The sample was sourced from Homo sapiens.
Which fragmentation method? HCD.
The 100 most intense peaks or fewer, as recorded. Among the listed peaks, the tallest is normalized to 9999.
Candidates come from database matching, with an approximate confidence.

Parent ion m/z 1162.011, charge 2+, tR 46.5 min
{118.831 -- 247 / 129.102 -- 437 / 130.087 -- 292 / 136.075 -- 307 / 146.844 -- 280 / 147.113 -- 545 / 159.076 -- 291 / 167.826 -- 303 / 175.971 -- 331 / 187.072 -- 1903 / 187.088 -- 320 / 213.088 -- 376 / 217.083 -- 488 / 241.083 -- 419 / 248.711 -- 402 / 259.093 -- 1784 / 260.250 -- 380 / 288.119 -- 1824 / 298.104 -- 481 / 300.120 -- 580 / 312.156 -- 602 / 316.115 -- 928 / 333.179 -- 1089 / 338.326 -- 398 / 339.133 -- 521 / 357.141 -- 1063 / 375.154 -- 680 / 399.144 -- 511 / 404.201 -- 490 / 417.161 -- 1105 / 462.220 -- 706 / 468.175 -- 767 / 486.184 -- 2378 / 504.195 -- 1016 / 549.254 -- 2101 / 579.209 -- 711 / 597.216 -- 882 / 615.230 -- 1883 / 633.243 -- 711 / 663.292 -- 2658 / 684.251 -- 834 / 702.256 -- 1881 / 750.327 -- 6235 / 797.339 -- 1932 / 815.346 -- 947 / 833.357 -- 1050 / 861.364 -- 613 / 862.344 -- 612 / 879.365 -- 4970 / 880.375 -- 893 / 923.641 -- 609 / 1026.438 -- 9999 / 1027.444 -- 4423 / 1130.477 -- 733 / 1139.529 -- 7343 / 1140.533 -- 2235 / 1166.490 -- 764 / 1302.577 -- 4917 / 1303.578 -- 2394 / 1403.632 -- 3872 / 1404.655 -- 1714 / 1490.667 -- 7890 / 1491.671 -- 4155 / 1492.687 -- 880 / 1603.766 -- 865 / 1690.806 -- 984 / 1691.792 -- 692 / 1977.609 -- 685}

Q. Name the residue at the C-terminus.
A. K = lysine.

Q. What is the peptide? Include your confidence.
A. ESTGEESLSTYIFESNSEGEK
Assignment confidence: almost certain, 99%

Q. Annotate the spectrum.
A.
m/z 129.10: y1-H2O
m/z 130.09: y1-NH3
m/z 136.08: immonium Y
m/z 147.11: y1
m/z 159.08: int. TG
m/z 187.07: int. GE
m/z 217.08: b2
m/z 241.08: int. EE-H2O
m/z 259.09: int. EE
m/z 288.12: int. TGE
m/z 298.10: int. GEE-H2O
m/z 300.12: b3-H2O
m/z 316.12: int. GEE
m/z 333.18: y3
m/z 357.14: b4-H2O
m/z 375.15: b4
m/z 417.16: int. TGEE
m/z 462.22: y4
m/z 486.18: b5-H2O
m/z 504.20: b5
m/z 549.25: y5
m/z 615.23: b6-H2O
m/z 633.24: b6
m/z 663.29: y6
m/z 702.26: b7-H2O
m/z 750.33: y7
m/z 815.35: b8-H2O
m/z 833.36: b8
m/z 861.36: y8-H2O
m/z 862.34: y8-NH3
m/z 879.37: y8
m/z 880.38: y8 M+1
m/z 1026.44: y9
m/z 1027.44: y9 M+1
m/z 1139.53: y10
m/z 1140.53: y10 M+1
m/z 1166.49: b11-H2O
m/z 1302.58: y11
m/z 1303.58: y11 M+1
m/z 1403.63: y12
m/z 1490.67: y13
m/z 1491.67: y13 M+1
m/z 1603.77: y14
m/z 1690.81: y15

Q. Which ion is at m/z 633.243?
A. Identity of m/z 633.243: b6 - the first 6 residues (ESTGEE), charge 1+.

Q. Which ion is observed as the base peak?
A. For m/z 1026.438, the assignment is y9: the last 9 residues (FESNSEGEK), charge 1+.

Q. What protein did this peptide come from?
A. DCC-interacting protein 13-beta (APPL2, Q8NEU8), residues 584 to 604.